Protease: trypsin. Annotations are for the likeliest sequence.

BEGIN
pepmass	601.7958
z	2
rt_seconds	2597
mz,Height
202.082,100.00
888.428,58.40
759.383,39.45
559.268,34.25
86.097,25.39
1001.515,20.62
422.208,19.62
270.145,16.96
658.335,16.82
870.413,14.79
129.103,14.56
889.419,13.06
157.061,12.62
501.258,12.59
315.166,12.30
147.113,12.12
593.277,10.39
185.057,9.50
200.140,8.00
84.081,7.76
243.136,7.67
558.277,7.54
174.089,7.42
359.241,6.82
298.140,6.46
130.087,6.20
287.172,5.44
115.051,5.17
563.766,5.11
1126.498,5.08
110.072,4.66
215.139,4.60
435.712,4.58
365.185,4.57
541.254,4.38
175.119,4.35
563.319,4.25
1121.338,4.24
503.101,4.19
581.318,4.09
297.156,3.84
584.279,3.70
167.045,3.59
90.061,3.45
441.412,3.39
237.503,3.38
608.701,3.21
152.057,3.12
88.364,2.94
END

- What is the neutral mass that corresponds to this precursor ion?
  In daltons, 1201.577, from (m/z − 1.00728) × 2.

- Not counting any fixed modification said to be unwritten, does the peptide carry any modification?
  No, none.

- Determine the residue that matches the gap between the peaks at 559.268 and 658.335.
  Peak-to-peak difference 99.067; matches valine (V), residue mass 99.068.

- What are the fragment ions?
  m/z 147.11: y1 +K
m/z 365.19: y3 +SM
m/z 422.21: y4 +G
m/z 559.27: y5 +H
m/z 658.34: y6 +V
m/z 759.38: y7 +T
m/z 888.43: y8 +E
m/z 1001.52: y9 +I
m/z 501.26: y9^2+
m/z 558.28: y10^2+ +N
m/z 202.08: b2 +SN
m/z 315.17: b3 +I
m/z 129.10: y1-18
m/z 130.09: y1-17
m/z 541.25: y5-18
m/z 870.41: y8-18
m/z 435.71: y8-18^2+
m/z 185.06: b2-17
m/z 297.16: b3-18
m/z 298.14: b3-17
m/z 174.09: a2
m/z 287.17: a3
m/z 593.28: p-17^2+
m/z 215.14: internal-IE-28
m/z 243.14: internal-IE
m/z 84.08: immonium K-17
m/z 86.10: immonium L/I
m/z 110.07: immonium H

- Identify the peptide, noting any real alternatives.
  SNIETVHGSMK
Confidence in the match: 0.99

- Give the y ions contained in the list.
  y1, y3, y4, y5, y6, y7, y8, y9 and y10.

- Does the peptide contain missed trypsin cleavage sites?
  The peptide contains none.